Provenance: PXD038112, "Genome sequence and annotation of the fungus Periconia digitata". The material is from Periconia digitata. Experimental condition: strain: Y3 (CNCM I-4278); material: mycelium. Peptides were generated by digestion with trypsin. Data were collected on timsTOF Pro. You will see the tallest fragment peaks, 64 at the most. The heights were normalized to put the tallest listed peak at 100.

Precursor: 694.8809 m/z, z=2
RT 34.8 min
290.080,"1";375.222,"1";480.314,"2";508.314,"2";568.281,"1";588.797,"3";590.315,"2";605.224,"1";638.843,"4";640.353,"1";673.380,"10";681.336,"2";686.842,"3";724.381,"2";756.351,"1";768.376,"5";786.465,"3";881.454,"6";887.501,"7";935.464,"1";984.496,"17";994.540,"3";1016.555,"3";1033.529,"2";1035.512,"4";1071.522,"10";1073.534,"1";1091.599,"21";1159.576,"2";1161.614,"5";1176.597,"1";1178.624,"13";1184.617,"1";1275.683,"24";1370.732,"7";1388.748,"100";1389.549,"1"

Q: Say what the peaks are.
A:
y5	681.34
y6 +S	768.38
y7 +L	881.45
y8 +I	994.54
y9 +P	1091.60
y10 +S	1178.62
y11 +P	1275.68
b5	508.31
y10-NH3	1161.61
a5	480.31

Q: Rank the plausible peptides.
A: LPSPILSLEEYK (prob. 99%)

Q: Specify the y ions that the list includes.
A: y5, y6, y7, y8, y9, y10 and y11.